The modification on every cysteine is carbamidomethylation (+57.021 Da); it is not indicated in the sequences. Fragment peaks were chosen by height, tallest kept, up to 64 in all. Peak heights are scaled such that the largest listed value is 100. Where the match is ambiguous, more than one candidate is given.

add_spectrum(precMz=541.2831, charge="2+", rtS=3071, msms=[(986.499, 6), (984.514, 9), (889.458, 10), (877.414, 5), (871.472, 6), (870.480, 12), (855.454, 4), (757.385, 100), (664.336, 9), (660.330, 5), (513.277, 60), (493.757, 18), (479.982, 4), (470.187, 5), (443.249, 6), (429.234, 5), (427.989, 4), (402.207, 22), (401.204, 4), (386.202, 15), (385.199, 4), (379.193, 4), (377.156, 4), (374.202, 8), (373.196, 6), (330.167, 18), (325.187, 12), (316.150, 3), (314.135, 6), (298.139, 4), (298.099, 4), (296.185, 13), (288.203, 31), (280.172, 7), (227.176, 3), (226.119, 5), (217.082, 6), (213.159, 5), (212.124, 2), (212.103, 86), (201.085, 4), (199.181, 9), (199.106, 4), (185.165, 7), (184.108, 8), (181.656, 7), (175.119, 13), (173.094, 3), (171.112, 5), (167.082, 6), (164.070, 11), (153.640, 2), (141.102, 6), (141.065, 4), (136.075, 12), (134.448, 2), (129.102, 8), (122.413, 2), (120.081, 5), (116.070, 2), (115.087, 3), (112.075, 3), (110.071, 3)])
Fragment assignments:
y1 +R	175.12
y2 +L	288.20
y5 +QED	660.33
y6 +P	757.39
y6 2+	379.19
y8 +NI	984.51
b2 +PN	212.10
b3 +I	325.19
y3-NH3	386.20
a2	184.11
int. PQ	226.12
int. PQED	470.19
Suggested sequence: PNIPQEDLR - 90%
Modified residues: none | Elemental formula: C46H76N14O16 | Error: -4.4 ppm | Taxon: Mycobacterium tuberculosis

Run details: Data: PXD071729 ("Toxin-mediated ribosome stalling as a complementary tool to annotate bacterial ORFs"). Material from Mycobacterium tuberculosis H37Rv was analysed. Digestion enzyme: trypsin. Note that the instrument was Orbitrap Eclipse.